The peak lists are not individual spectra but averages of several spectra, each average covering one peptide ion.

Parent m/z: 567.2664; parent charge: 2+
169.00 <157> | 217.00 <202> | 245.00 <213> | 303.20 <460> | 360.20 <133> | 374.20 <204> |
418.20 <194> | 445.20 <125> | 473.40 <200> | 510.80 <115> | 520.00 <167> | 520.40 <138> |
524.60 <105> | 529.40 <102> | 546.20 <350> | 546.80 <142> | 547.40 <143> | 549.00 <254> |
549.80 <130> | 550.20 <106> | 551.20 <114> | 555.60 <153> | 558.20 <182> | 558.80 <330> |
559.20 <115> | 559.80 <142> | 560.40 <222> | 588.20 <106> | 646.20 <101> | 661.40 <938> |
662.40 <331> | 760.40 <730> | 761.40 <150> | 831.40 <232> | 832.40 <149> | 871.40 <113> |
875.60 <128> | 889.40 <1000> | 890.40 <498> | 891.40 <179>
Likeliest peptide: LMEVDQDQR
Assignment confidence: very strong
Lower-ranked matches: none in contention
Mods: none
Intensity explained: 62%
Cleavages seen: 7 of 8
Protein's organism: Danio rerio
Fragment ions: 303.20 y2, 374.20 b3, 418.20 y3, 473.40 b4, 510.80 y8^2, 546.20 y4, 558.20 prec-H2O^2, 588.20 b5, 661.40 y5, 662.40 y5+i, 760.40 y6, 761.40 y6+i, 831.40 b7, 832.40 b7+i, 871.40 y7-H2O, 889.40 y7, 890.40 y7+i

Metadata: Species of origin: Danio rerio. How were the ions fragmented? By CID. Fragments were measured at unit resolution, so match them within 0.5 m/z.